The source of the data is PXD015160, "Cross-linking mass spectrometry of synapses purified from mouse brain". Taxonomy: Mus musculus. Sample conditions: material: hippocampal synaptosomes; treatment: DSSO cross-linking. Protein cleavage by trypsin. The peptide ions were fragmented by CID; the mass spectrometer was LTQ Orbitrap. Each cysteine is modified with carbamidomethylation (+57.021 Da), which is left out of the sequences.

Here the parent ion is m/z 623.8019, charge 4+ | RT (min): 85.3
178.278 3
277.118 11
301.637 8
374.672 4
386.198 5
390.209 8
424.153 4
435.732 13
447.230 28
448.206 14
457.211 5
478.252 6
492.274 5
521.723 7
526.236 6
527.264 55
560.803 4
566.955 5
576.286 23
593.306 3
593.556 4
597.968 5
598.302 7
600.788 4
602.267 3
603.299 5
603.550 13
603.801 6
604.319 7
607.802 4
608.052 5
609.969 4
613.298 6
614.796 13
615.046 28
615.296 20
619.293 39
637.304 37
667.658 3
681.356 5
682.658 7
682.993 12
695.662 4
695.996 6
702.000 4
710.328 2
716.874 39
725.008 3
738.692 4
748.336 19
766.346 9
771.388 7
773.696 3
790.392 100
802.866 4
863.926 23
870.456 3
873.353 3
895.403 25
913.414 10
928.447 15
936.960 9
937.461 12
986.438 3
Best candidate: NFRPAGGAVLHSPGAM(ox)FEW(kyn)GSQR
Match confidence: 0.90
Modifications: oxidation on M16 and oxidation to kynurenine on W19; Chemical formula: C109H162N34O32S; Mass error: -1.2 ppm; Bonds covered: 12 of 22; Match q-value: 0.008
Marked peaks:
178.278 3 ?
277.118 11 int(FE)
301.637 8 ?
374.672 4 y6-H2O 2+
386.198 5 b8 2+
390.209 8 y3
424.153 4 int(M(ox)FE)
435.732 13 b9 2+
447.230 28 y4
448.206 14 y7-H2O 2+
457.211 5 y7 2+
478.252 6 b15 3+
492.274 5 b10 2+
521.723 7 y8-H2O 2+
526.236 6 ?
527.264 55 b16 3+
560.803 4 b11 2+
566.955 5 ?
576.286 23 b17 3+
593.306 3 ?
593.556 4 ?
597.968 5 ?
598.302 7 ?
600.788 4 ?
602.267 3 ?
603.299 5 ?
603.550 13 ?
603.801 6 ?
604.319 7 b12 2+
607.802 4 prec-CH4SO 4+
608.052 5 prec-CH4SO 4+ isotope
609.969 4 ?
613.298 6 ?
614.796 13 ?
615.046 28 ?
615.296 20 ?
619.293 39 ?
637.304 37 y5
667.658 3 ?
681.356 5 b14 2+
682.658 7 b19 3+
682.993 12 b19 3+ isotope
695.662 4 ?
695.996 6 ?
702.000 4 ?
710.328 2 ?
716.874 39 b15 2+
725.008 3 ?
738.692 4 ?
748.336 19 y6-H2O
766.346 9 y6
771.388 7 b8
773.696 3 ?
790.392 100 b16 2+
802.866 4 y14-H2O 2+
863.926 23 b17 2+
870.456 3 b9
873.353 3 ?
895.403 25 y7-H2O
913.414 10 y7
928.447 15 b18 2+
936.960 9 ?
937.461 12 ?
986.438 3 ?